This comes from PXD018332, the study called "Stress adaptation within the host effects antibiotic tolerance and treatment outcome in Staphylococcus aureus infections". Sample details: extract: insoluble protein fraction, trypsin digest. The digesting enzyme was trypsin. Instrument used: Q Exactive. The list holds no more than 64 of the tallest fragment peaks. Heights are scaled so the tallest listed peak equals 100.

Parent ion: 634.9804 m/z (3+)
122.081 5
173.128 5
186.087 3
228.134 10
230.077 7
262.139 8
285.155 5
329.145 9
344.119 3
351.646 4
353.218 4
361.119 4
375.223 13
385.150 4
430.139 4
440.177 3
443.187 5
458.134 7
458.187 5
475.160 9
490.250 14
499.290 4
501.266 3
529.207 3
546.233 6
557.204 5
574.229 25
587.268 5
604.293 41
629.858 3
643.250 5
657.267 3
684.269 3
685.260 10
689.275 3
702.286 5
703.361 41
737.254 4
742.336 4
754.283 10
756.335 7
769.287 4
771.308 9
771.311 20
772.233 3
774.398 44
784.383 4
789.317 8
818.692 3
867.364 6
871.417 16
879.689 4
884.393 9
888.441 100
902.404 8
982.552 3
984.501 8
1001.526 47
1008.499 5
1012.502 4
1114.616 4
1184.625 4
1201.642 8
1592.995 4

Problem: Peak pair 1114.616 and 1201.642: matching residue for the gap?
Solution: Taking the difference yields 87.026, in agreement with serine (S), residue mass 87.032.

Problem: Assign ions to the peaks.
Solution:
* 262.139 = y2 +DK
* 375.223 = y3 +L
* 490.250 = y4 +D
* 604.293 = y5 +N
* 703.361 = y6 +V
* 774.398 = y7 +A
* 888.441 = y8 +N
* 1001.526 = y9 +I
* 501.266 = y9 2+
* 1114.616 = y10 +I
* 1201.642 = y11 +S
* 361.119 = b3 +MND
* 475.160 = b4 +N
* 574.229 = b5 +V
* 702.286 = b6 +Q
* 789.317 = b7 +S
* 902.404 = b8 +I
* 587.268 = y5-NH3
* 871.417 = y8-NH3
* 984.501 = y9-NH3
* 1184.625 = y11-NH3
* 458.134 = b4-NH3
* 557.204 = b5-NH3
* 685.260 = b6-NH3
* 771.308 = b7-H2O
* 884.393 = b8-H2O
* 546.233 = a5
* 186.087 = int NA
* 228.134 = int VQ
* 230.077 = int ND
* 285.155 = int NAV
* 329.145 = int DNV
* 344.119 = int NDN
* 443.187 = int NDNV
* 458.187 = int NDLD

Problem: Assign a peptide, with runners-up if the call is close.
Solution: MNDNVQSIINAVNDLDK (confident)

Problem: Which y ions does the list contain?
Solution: y2, y3, y4, y5, y6, y7, y8, y9, y10 and y11.

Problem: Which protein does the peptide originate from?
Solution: DNA-binding response regulator (CNH36_13230, A0A2Y9TSK1), residues 24 to 40; the same sequence is also encoded elsewhere (other genes: 2).

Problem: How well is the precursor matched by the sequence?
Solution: The computed m/z is 634.9790; the error is therefore +2.1 ppm.